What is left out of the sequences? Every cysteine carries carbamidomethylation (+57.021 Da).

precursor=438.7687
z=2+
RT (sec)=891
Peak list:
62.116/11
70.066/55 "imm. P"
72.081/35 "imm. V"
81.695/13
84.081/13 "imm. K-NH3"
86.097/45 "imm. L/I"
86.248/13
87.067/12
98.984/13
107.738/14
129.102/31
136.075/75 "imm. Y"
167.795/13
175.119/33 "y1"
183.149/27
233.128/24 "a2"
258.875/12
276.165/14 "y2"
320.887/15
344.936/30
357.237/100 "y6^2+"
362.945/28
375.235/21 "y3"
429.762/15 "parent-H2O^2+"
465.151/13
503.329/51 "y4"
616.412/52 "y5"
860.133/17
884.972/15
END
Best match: YPLKVTR (99%)
Modified residues: none; Chemical formula: C41H69N11O10; Bonds covered: 6 of 6; Protein's organism: Aspergillus brasiliensis; Stretches of unproven order: none

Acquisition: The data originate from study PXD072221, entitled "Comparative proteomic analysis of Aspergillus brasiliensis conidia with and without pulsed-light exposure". Sample: Aspergillus brasiliensis CBS 101740. Sample details: strain: CBS 101740; material: conidia; treatment: untreated control; dose: 0 J/cm2. enzyme=trypsin. Analysis was carried out on Q Exactive HF.